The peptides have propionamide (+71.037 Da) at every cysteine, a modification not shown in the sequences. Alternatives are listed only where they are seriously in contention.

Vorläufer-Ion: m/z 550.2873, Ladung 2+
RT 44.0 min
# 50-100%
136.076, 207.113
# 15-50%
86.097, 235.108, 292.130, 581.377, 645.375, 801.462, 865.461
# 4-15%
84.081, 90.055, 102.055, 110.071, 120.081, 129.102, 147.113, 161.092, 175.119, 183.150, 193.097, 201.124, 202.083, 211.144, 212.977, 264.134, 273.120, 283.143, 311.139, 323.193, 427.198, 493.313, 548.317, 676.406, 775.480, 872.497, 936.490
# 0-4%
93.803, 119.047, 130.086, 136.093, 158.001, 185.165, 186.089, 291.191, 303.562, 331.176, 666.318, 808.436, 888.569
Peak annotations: 175.119: y1 +R, 548.317: y4 +M[Oxidation]LI, 645.375: y5 +P, 323.193: y5++, 808.436: y6 +Y, 865.461: y7 +G, 936.490: y8 +A, 235.108: b2 +YA, 292.130: b3 +G, 581.377: y5-CH4SO, 291.191: y5-CH4SO++, 801.462: y7-CH4SO, 872.497: y8-CH4SO, 207.113: a2, 264.134: a3, 86.097: imm. L/I, 136.076: imm. Y
Peptide call: YAGYPM[Oxidation]LIR - good
Formula: C51H78N12O13S
Calculated monoisotopic mass: 1098.5532 Da
Matched intensity: 69%
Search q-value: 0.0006
Source protein: DnaJ heat shock protein family (Hsp40) member C13 (DNAJC13, A0AAA9SZH0)
Measured neutral mass: 1098.560 Da

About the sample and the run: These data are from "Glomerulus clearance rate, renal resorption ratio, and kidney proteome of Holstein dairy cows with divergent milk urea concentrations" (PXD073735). Sample from Bos taurus. Sample details: strain: German Holstein; material: kidney cortex and medulla; medium: total mixed ration, 15% crude protein. enzyme=trypsin. MS instrument: Q Exactive HF.